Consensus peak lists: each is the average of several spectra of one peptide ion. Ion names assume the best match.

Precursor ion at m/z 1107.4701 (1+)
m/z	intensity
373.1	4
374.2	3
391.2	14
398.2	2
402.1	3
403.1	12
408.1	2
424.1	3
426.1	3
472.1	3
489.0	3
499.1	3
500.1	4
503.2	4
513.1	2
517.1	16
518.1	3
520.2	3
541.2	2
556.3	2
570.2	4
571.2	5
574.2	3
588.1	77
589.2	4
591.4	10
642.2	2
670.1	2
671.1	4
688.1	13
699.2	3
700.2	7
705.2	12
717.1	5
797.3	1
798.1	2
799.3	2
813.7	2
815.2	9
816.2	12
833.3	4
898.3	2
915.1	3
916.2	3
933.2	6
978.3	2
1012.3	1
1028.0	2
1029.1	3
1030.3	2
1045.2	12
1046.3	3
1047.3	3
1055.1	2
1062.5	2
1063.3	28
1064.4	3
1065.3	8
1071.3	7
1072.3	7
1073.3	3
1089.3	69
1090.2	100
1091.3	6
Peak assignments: y3 = 391.2, y5 = 591.4, y6 = 705.2, b3 = 403.1, b4 = 517.1, b5 = 588.1, y6-NH3 = 688.1, y7-H2O = 815.2, y7-NH3 = 816.2, p-H2O = 1089.3, p-NH3 = 1090.2, b4 isotope = 518.1, b5 isotope = 589.2
Candidates, best first:
#1 Q[-17.0265]YQNAEDTR | 0.98
Explained intensity: 64% | Backbone bonds with an ion: 4 of 8 | Protein's organism: Escherichia coli

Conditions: Sample organism: Escherichia coli. How were the ions fragmented? By CID. Fragment m/z values are accurate only to about 0.5.